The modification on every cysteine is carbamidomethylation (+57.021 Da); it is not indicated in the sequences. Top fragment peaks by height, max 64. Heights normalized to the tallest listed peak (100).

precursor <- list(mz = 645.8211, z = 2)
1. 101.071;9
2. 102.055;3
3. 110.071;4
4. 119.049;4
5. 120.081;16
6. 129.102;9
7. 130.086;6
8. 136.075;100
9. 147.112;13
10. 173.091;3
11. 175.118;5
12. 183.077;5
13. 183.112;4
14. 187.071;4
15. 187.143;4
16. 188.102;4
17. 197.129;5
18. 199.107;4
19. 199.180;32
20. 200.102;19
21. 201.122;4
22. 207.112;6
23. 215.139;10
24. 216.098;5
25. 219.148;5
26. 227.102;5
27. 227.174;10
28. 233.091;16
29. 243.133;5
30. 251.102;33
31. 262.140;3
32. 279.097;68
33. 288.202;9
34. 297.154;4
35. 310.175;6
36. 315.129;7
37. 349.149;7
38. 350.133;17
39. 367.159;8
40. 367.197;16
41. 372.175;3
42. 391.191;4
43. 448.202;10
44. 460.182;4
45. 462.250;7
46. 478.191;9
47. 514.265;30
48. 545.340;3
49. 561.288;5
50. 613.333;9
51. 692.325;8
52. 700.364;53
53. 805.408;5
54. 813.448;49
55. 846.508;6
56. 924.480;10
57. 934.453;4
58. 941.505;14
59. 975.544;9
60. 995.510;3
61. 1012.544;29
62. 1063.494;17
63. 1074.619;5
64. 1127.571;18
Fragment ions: immonium Q 101.071, immonium F 120.081, y1-H2O 129.102, y1-NH3 130.086, immonium Y 136.075, y1 147.112, IS-H2O internal 183.112, DA internal 187.071, AQ internal 200.102, IS internal 201.122, a2 251.102, b2 279.097, y2 310.175, DAQ internal 315.129, b3 350.133, y3 367.197, b4-H2O 460.182, y8-H2O^2 462.250, b4 478.191, y4 514.265, y5 613.333, y6 700.364, y7 813.448, y8-NH3 924.480, y8 941.505, y9-NH3 995.510, y9 1012.544, y10 1127.571
Candidate: YDAQISVFGYK (high, 99%)
Mods: none
Chemical formula: C61H87N13O18
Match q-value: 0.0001
Protein: E1 ubiquitin-activating enzyme (AXG93_421s1070, A0A176VKI0)
Protein positions: 451-461
Organism: Marchantia polymorpha
Residues whose order the peaks leave open: none
Probably co-isolated: LIEEIMIGEDK (2+, m/z 645.33): b2 227.174, y2 262.140, y4 448.202, y5 561.288, y6 692.325, y7 805.408, y8 934.453, y9 1063.494

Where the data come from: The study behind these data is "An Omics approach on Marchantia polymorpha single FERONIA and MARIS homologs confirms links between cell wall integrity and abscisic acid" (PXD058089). The sample is from Marchantia polymorpha. Conditions of this sample: run type: fraction series; material: thallus with rhizoids; pooled conditions: Tak-1, Tak-2, Mpfer-1, Mpmri-1; extract: strong cation exchange fractionation; fraction: SCX fraction 6. The protease used was trypsin. Instrument: Q Exactive Plus; fragmentation: HCD.